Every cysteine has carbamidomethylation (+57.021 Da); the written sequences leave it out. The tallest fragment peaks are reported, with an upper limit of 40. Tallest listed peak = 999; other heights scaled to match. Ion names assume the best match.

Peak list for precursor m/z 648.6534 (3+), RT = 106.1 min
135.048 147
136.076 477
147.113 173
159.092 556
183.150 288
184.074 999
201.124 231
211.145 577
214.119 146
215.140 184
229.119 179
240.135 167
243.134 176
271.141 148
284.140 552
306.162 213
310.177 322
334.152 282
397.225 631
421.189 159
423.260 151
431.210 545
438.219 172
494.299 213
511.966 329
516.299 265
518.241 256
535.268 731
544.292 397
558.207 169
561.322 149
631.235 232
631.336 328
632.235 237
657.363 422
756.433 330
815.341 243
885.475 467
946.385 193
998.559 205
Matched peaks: 147.113 = y1, 310.177 = y2, 423.260 = y3, 494.299 = y4, 657.363 = y5, 756.433 = y6, 885.475 = y7, 998.559 = y8, 815.341 = b7, 946.385 = b8, 240.135 = b2-H2O, 558.207 = int(PDDTE), 136.076 = imm(Y)
Peptide matches:
1. EKPDDTEMLEVYALYK | confident
Elemental formula: C87H134N18O30S
Precursor mass error: +7.7 ppm
Intensity explained: 28%
Cleavages seen: 9 of 15
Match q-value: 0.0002
Protein's organism: Nematostella vectensis

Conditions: Biological source: Nematostella vectensis. The study asks how abiotic stress affects venom (toxin) production in the sea anemone Nematostella vectensis from populations along a latitudinal cline. For proteomics, female polyps from a Massachusetts and a North Carolina population were exposed to a combined stress (heat, salinity, UV) or kept at control conditions, and their proteomes were compared by label-free quantification, with control and stress samples run in pairs and technical triplicates. Recorded for this sample: material: whole polyps (3 females pooled); strain: North Carolina population; treatment: control (20 °C, normal conditions). The digesting enzyme was trypsin. Instrument and fragmentation method: Q Exactive, HCD.